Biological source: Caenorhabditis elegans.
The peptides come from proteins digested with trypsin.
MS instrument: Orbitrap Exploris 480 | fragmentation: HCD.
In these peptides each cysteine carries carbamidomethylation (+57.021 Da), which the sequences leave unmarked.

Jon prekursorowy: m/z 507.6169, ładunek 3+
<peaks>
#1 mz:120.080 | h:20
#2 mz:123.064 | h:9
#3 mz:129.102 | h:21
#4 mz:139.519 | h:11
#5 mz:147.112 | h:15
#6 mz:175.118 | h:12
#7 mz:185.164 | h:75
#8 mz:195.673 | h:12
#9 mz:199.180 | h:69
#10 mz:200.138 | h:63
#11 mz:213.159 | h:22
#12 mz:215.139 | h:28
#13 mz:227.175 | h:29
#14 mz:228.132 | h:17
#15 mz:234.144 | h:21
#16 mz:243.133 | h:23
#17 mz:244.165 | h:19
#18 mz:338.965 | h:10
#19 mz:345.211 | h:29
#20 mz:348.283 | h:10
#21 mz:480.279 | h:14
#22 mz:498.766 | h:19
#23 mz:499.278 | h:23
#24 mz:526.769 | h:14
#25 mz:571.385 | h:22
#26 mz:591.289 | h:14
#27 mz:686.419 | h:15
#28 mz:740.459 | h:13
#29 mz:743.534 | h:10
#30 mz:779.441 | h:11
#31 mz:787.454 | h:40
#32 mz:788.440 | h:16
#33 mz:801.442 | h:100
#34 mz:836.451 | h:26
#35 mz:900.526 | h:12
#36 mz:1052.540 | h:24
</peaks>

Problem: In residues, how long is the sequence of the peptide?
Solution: 13 residues long.

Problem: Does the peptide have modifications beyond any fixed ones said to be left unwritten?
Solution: No, there is none to report.

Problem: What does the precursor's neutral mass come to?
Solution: Taking the proton mass 1.00728 off the m/z and then multiplying by 3 gives 1519.829 Da.

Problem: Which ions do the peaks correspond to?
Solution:
y(1)	147.112
y(2)	244.165
y(6)	779.441
y(7)	836.451
y(9)	1052.540
y(9)(2+)	526.769
y(10)(2+)	591.289
b(2)	227.175
y(1)-18	129.102
a(2)	199.180
F immonium	120.080

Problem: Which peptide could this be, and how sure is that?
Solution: ILLETDGPYFKPK [99%]

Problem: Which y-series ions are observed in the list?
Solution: y1, y2, y6, y7, y9 and y10.

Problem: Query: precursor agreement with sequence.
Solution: Computed m/z 507.6168, giving +0.2 ppm error.